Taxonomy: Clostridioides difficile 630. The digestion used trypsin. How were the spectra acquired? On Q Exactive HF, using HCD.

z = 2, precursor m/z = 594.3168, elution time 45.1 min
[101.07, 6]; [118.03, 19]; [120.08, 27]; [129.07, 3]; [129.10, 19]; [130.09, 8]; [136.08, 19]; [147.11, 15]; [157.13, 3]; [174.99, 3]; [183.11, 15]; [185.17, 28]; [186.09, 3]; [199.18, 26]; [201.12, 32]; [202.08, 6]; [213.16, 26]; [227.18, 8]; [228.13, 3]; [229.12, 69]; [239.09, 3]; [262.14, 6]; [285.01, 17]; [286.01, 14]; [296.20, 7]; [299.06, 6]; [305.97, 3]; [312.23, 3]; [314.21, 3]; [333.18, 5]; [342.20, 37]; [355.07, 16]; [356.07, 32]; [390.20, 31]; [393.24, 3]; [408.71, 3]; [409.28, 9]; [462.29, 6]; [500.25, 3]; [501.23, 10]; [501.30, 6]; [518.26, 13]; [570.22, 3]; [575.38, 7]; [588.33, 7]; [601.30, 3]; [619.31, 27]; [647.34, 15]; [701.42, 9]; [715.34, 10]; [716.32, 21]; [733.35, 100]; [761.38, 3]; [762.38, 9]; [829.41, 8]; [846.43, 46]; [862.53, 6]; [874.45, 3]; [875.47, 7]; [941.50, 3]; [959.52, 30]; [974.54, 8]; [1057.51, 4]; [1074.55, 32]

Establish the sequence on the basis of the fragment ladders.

The precursor ion at m/z 594.3168 carries charge 2+, so its neutral mass is 1186.619 Da.

The y ladder begins at 19.018 (water plus a proton) and is read from the C-terminus:
y1 147.11: +128.09 = K
y2 262.14: +115.03 = D
y3 333.18: +71.04 = A
y4 390.20: +57.02 = G
y5 518.26: +128.06 = Q
y6 619.31: +101.05 = T
y7 733.35: +114.04 = N
y8 846.43: +113.08 = L/I
y9 959.52: +113.09 = L/I
y10 1074.55: +115.03 = D
From the last y ion to the intact peptide (MH+): 113.08 = L/I

b series (read from the N-terminus; start 1.007, a proton):
b2 229.12: +228.11 = a gap that may be D + L/I, or E + V, or M + P (this step gives no order)
b3 342.20: +113.08 = L/I

Sequence matched: IDLINTQGADK (theoretical mass 1186.619 Da). Caveat: nothing in these steps tells L from I.

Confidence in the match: 99%
Fragment ions: 101.07 immonium Q, 129.07 int(GA), 129.10 y1-H2O, 130.09 y1-NH3, 147.11 y1, 186.09 int(QG), 199.18 int(LI-CO), 201.12 a2, 227.18 int(LI), 228.13 int(IN), 229.12 b2, 262.14 y2, 314.21 a3, 333.18 y3, 342.20 b3, 390.20 y4, 500.25 y5-H2O, 501.23 y5-NH3, 518.26 y5, 601.30 y6-H2O, 619.31 y6, 715.34 y7-H2O, 716.32 y7-NH3, 733.35 y7, 829.41 y8-NH3, 846.43 y8, 941.50 y9-H2O, 959.52 y9, 1057.51 y10-NH3, 1074.55 y10